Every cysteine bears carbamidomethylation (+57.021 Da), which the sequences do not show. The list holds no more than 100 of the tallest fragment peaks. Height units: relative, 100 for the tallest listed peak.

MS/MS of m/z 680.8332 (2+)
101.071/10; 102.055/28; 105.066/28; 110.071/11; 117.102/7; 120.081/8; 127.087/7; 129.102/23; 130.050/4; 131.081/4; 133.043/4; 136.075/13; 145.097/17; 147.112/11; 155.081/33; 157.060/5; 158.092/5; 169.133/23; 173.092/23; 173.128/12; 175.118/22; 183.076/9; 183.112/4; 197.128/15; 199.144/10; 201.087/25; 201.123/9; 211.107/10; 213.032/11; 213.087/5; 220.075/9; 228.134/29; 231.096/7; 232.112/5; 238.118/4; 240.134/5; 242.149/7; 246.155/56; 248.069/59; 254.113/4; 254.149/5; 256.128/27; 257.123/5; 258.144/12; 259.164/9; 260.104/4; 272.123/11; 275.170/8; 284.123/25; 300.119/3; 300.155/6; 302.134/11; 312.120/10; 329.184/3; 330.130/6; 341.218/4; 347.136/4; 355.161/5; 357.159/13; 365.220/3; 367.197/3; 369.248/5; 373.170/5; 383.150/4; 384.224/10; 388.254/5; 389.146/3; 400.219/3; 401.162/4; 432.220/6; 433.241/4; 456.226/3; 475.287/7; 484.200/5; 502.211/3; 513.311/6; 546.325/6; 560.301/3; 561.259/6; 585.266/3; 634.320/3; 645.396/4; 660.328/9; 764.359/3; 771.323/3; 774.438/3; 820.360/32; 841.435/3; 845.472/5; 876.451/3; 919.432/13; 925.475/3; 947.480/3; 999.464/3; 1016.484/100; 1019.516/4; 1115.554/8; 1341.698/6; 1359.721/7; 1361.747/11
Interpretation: EAAKLQAEESER
Reliability: possible, 45%
Peak labels: 101.071 immonium Q | 102.055 a1 | 158.092 y1-NH3 | 173.092 a2 | 175.118 y1 | 183.076 b2-H2O | 201.087 b2 | 254.113 b3-H2O | 272.123 b3 | 400.219 b4 | 585.266 b11-NH3(2+) | 841.435 b8

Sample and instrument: Sample species: Schistosoma mansoni. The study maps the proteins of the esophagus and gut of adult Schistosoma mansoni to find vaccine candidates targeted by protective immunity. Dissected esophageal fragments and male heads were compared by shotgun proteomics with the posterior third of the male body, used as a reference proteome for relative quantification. The sample: material: male head; time: adult, 45 days after mouse infection; sex: male. Proteolytic enzyme: trypsin.